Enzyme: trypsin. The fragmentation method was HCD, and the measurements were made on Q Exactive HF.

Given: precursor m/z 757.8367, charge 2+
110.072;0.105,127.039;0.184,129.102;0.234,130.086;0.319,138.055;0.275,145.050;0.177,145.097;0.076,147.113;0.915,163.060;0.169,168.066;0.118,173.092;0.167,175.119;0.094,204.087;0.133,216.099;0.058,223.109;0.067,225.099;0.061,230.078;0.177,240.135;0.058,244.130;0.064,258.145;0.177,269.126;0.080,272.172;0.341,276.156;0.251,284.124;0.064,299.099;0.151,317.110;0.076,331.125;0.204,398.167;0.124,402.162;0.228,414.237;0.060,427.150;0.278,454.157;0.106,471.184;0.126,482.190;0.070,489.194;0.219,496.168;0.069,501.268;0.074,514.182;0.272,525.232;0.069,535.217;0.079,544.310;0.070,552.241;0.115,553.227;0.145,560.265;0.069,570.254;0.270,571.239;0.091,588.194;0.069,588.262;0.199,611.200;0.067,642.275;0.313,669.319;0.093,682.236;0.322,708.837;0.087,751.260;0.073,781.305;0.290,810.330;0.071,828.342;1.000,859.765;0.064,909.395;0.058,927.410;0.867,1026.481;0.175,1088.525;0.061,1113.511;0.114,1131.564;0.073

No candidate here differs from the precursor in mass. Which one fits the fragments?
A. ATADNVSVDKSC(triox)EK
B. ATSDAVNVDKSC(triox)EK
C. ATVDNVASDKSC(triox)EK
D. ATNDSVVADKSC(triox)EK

Final answer: D, ATNDSVVADKSC(triox)EK. The counts of b and y ions that match are 8 for A, 7 for B, 7 for C and 14 for D.

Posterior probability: 90%
Peak labels:
y1 147.113
y2 276.156
y3 427.150
y4 514.182
y5 642.275
y7 828.342
y8 927.410
y9 1026.481
y10 1113.511
b2 173.092
b4 402.162
b5 489.194
b6 588.262
b11 1088.525
y1-18 129.102
y1-17 130.086
y2-18 258.145
y4-18 496.168
y7-18 810.330
y8-18 909.395
b3-18 269.126
b5-18 471.184
b6-18 570.254
b6-17 571.239
b7-18 669.319
a2 145.097
a6 560.265
internal TN 216.099
internal ND 230.078
internal DK 244.130
internal NDS-18 299.099
internal NDS 317.110
internal TND 331.125
internal VADK 414.237